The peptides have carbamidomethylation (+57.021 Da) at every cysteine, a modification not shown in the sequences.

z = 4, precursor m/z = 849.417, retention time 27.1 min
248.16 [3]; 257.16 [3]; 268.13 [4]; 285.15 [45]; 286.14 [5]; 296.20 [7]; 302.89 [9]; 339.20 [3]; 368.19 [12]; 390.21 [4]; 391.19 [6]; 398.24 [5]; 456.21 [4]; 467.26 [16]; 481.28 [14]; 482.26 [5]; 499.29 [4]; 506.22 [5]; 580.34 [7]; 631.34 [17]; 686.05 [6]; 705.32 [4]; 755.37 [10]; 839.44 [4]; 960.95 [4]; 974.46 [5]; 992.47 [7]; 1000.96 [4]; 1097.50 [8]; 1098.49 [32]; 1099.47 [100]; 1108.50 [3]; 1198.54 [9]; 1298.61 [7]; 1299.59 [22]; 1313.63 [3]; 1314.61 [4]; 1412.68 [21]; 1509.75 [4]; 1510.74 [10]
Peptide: QSSGLYSLSSVVSVTSSSQPVTCNVAHPATNTK at M+1
Certainty: toss-up
Other contenders: QSSGLYSLSSVVSVTSSSQ(deam)PVTCNVAHPATNTK, long shot
A deamidated peptide is hard to tell from a heavier isotope of the unmodified one.
Neutral mass: 3393.639 Da (M+1 peak)
Fragment ions, taking the likeliest candidate: 248.16 y2, 456.21 b5-NH3, 631.34 y6, 705.32 b7-H2O, 755.37 y14++, 839.44 y8, 992.47 b10-H2O, 1313.63 y12, 1412.68 y13, 1509.75 y14, 1510.74 y14 iso1

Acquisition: The sample under study is from Mus musculus. The sample: treatment: anti-DBT antibody pull-down. The protein sample was treated with trypsin for digestion. Instrument used: Q Exactive. Fragmentation used: HCD.